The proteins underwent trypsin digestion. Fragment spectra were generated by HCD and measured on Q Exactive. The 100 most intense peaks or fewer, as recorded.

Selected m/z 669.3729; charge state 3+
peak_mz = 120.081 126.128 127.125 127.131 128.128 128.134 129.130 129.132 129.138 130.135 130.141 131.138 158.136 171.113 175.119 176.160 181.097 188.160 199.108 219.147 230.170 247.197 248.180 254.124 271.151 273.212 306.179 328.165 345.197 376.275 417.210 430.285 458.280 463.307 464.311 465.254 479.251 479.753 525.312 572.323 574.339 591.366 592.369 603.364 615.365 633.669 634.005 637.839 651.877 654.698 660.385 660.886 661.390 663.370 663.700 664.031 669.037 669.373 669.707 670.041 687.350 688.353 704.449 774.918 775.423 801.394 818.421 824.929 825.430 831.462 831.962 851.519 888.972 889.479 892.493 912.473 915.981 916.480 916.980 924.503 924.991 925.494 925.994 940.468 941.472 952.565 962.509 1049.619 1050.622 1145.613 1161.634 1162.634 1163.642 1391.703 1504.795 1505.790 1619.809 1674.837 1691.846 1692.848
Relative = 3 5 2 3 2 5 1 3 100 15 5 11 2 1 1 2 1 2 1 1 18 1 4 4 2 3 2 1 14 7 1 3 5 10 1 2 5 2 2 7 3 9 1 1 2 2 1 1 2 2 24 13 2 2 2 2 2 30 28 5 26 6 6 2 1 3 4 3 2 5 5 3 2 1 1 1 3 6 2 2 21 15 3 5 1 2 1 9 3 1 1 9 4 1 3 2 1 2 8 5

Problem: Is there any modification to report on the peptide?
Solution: Yes, the peptide is modified: a TMT 6/10/11-plex tag on the N-terminus and a TMT 6/10/11-plex tag on K13.

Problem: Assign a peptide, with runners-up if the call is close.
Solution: [TMT6plex]-DINDNRPTFLQSK[TMT6plex] 99%

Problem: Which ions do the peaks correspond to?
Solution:
| m/z | ion |
|---|---|
| 120.081 | Imm-F |
| 126.128 | reporter ion |
| 127.125 | reporter ion |
| 127.131 | reporter ion |
| 128.128 | reporter ion |
| 128.134 | reporter ion |
| 129.130 | reporter ion |
| 129.132 | reporter ion |
| 129.138 | reporter ion |
| 130.135 | reporter ion |
| 130.141 | reporter ion |
| 131.138 | reporter ion |
| 171.113 | internal-PT-CO |
| 181.097 | internal-PT-H2O |
| 199.108 | internal-PT |
| 230.170 | whole tag |
| 271.151 | internal-NR |
| 345.197 | b1 |
| 376.275 | y1 |
| 430.285 | a2 |
| 458.280 | b2 |
| 463.307 | y2 |
| 464.311 | y2 13C |
| 479.251 | b6²⁺ |
| 479.753 | b6²⁺ 13C |
| 525.312 | y7²⁺ |
| 572.323 | b3 |
| 574.339 | y3-NH3 |
| 591.366 | y3 |
| 592.369 | y3 13C |
| 603.364 | y8²⁺ |
| 651.877 | y9-NH3²⁺ |
| 660.385 | y9²⁺ |
| 660.886 | y9²⁺ 13C |
| 661.390 | y9²⁺ 13C2 |
| 663.370 | parent-H2O³⁺ |
| 663.700 | parent-NH3³⁺ |
| 664.031 | parent-NH3³⁺ 13C |
| 669.373 | parent³⁺ |
| 669.707 | parent³⁺ 13C |
| 670.041 | parent³⁺ 13C2 |
| 687.350 | b4 |
| 688.353 | b4 13C |
| 704.449 | y4 |
| 774.918 | y11²⁺ |
| 775.423 | y11²⁺ 13C |
| 801.394 | b5 |
| 831.462 | y12²⁺ |
| 831.962 | y12²⁺ 13C |
| 851.519 | y5 |
| 940.468 | b6-NH3 |
| 941.472 | b6-NH3 13C |
| 952.565 | y6 |
| 1049.619 | y7 |
| 1050.622 | y7 13C |

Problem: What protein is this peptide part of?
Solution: Cadherin-17 (CDH17, Q12864), residues 118 to 130.

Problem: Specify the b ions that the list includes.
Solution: b1, b2, b3, b4, b5 and b6.

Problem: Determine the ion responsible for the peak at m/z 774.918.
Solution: Assignment for m/z 774.918: y11²⁺, i.e. the last 11 residues (NDNRPTFLQSK), charge 2+.

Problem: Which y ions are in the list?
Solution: y1, y2, y3, y4, y5, y6, y7, y8, y9, y11 and y12.